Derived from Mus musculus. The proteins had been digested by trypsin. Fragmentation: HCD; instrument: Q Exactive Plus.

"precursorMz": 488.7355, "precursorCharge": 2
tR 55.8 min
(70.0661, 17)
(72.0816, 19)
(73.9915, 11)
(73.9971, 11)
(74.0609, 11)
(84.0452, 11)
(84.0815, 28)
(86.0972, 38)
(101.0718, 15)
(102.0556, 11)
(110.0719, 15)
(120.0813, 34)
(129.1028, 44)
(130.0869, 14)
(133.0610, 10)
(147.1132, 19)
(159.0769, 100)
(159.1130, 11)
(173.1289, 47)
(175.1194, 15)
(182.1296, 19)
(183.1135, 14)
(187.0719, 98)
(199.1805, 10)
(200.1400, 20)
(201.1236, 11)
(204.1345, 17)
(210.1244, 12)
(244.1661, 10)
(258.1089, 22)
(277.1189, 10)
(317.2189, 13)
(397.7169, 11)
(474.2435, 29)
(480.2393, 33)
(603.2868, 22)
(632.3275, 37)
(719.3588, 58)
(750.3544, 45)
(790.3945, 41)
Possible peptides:
* DAASGEEIGK [0.99]
Calculated monoisotopic mass: 975.4509 Da
Share of listed intensity explained: 54%
Backbone bonds with an ion: 6 of 9
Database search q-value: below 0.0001
Source protein: Thimet oligopeptidase (Thop1, Q8C1A5)
Neutral mass: 975.456 Da
Residues the ladder does not order: D1-A2, G5-E7
Ions assigned:
147.1132 y1
204.1345 y2
317.2189 y3
632.3275 y6
719.3588 y7
790.3945 y8
187.0719 b2
258.1089 b3
129.1028 y1-H2O
130.0869 y1-NH3
159.0769 a2
84.0452 imm E-H2O
84.0815 imm K-NH3
86.0972 imm L/I
102.0556 imm E